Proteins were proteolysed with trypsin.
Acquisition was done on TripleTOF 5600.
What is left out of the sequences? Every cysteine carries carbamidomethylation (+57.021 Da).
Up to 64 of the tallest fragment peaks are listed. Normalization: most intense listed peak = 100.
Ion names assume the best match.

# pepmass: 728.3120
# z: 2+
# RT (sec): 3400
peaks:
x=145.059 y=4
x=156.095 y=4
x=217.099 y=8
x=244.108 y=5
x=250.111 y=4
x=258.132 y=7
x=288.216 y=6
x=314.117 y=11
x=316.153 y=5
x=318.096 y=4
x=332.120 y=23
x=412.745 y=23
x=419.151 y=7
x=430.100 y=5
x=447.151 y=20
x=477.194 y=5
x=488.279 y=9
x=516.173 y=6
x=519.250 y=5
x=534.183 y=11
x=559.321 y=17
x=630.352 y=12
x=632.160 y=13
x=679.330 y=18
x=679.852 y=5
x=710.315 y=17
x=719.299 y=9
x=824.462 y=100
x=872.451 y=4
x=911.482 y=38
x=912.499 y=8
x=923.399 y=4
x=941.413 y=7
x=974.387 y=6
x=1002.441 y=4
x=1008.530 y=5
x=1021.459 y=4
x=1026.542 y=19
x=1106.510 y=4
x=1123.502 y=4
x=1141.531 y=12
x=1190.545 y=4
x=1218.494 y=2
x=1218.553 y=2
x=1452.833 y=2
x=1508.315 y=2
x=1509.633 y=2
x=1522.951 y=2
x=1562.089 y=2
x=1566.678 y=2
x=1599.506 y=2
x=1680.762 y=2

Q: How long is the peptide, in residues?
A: The peptide has 13 residues.

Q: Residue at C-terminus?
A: Arginine (R)

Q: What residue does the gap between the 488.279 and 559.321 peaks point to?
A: The distance between the peaks is 71.042, which fits the residue mass of alanine (A), 71.037.

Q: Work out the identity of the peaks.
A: {"824.462": "y8", "911.482": "y9", "332.120": "b3-H3PO4", "447.151": "b4-H3PO4", "679.330": "precursor-H3PO4²⁺", "559.321": "y5", "632.160": "b5", "1141.531": "y11", "630.352": "y6", "534.183": "b5-H3PO4", "719.299": "precursor-H2O²⁺", "488.279": "y4", "217.099": "b2-H3PO4", "941.413": "b10-H3PO4", "430.100": "b3", "1008.530": "y10-H2O"}

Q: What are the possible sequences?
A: S(ph)FDDSPPAAAELR (confident, 99%)

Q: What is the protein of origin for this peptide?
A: FAM63A-like protein (DUF544) (At4g11860, Q8LE63), residues 234 to 246; it is shared, with other genes numbering 1.

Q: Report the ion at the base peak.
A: For m/z 824.462, the assignment is y8: the last 8 residues (PPAAAELR), charge 1+.

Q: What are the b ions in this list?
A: b3 and b5.